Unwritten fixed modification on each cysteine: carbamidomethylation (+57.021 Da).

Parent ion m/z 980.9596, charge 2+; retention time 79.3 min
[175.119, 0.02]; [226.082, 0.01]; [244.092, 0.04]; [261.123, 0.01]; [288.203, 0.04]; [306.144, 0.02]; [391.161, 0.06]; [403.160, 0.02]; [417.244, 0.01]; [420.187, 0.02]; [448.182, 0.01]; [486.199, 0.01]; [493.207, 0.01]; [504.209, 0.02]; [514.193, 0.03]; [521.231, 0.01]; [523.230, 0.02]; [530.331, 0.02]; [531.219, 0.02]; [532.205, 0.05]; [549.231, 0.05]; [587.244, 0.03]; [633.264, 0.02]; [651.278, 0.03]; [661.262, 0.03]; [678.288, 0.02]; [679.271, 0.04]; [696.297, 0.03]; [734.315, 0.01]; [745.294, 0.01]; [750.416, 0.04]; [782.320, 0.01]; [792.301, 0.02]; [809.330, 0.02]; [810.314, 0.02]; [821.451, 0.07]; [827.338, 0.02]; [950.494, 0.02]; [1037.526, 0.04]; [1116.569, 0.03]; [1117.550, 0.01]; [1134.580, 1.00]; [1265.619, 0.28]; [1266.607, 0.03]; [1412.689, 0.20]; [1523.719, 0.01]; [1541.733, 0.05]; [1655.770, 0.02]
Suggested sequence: TGFNEFMPSEAGYLELR - almost certain, 99%
PTMs: none | Theoretical neutral mass: 1959.9037 Da | Precursor mass error: +0.5 ppm | Explained intensity: 88% | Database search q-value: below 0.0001 | Protein: P-loop containing nucleoside triphosphate hydrolase protein (SMACR_08099, A0A8S8ZKT5) | Protein positions: 168-184 | Precursor neutral mass: 1959.905 Da | Order not shown by the fragments: T1-F3, G12-Y13
Ions assigned: 1134.580 y10 | 1265.619 y11 | 1412.689 y12 | 821.451 y7 | 391.161 FNE internal | 1541.733 y13 | 532.205 b5-17 | 549.231 b5 | 288.203 y2 | 1037.526 y9 | 244.092 NE internal | 750.416 y6 | 679.271 b6-17 | 696.297 b6 | 1116.569 y10-18 | 420.187 b4 | 1655.770 y14 | 950.494 y8 | 678.288 b6-18 | 809.330 b7-18 | 531.219 b5-18 | 827.338 b7 | 306.144 b3 | 175.119 y1 | 403.160 b4-17 | 810.314 b7-17 | 530.331 y4 | 1117.550 y10-17 | 417.244 y3 | 226.082 NE-18 internal | 448.182 GFNE internal | 1523.719 y13-18

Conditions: This one is from Sordaria macrospora. The sample: strain: R19027 (wild type); genotype: wild type; genome: PRJNA391581; material: mycelium; time: 7 days; medium: BMM liquid medium; method: trypsin digestion, pH 8. Digest: trypsin.